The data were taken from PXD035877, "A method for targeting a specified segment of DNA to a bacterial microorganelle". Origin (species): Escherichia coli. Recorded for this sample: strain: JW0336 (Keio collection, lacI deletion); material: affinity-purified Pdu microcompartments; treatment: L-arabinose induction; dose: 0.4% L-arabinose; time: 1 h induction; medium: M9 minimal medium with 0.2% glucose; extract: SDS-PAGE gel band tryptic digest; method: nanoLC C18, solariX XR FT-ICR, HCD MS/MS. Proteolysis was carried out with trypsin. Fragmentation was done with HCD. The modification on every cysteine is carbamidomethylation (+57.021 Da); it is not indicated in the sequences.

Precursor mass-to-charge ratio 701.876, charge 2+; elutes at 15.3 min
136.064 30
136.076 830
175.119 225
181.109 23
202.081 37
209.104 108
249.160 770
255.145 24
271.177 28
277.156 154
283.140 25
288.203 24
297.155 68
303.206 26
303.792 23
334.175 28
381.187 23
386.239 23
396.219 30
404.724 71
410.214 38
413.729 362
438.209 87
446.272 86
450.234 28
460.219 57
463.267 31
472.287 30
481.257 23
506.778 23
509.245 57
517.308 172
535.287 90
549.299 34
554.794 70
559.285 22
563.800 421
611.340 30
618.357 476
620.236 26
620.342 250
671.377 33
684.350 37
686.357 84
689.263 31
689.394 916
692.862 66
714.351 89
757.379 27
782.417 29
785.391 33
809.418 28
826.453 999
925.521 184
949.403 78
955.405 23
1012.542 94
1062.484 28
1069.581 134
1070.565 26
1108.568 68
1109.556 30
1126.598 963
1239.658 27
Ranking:
1. YLGGSVHATAGTLR 99%
Modified residues: none
Chemical formula: C61H99N19O19
Observed mass: 1401.737 Da
Fragment assignments:
m/z 136.076: imm. Y
m/z 175.119: y(1)
m/z 181.109: int(HA-CO)
m/z 202.081: int(GGS)
m/z 209.104: int(HA)
m/z 249.160: a(2)
m/z 271.177: y(2)-NH3
m/z 277.156: b(2)
m/z 288.203: y(2)
m/z 334.175: b(3)
m/z 381.187: int(GSVH)
m/z 404.724: y(8)-H2O^2
m/z 413.729: y(8)^2
m/z 446.272: y(4)
m/z 460.219: b(5)-H2O
m/z 463.267: y(9)^2
m/z 506.778: y(10)^2
m/z 517.308: y(5)
m/z 535.287: y(11)^2
m/z 554.794: y(12)-H2O^2
m/z 559.285: b(6)-H2O
m/z 563.800: y(12)^2
m/z 611.340: y(13)-H2O^2
m/z 618.357: y(6)
m/z 620.342: y(13)^2
m/z 671.377: y(7)-H2O
m/z 686.357: a(7)
m/z 689.394: y(7)
m/z 692.862: p-H2O^2
m/z 714.351: b(7)
m/z 785.391: b(8)
m/z 809.418: y(8)-NH3
m/z 826.453: y(8)
m/z 925.521: y(9)
m/z 1012.542: y(10)
m/z 1069.581: y(11)
m/z 1109.556: y(12)-NH3
m/z 1126.598: y(12)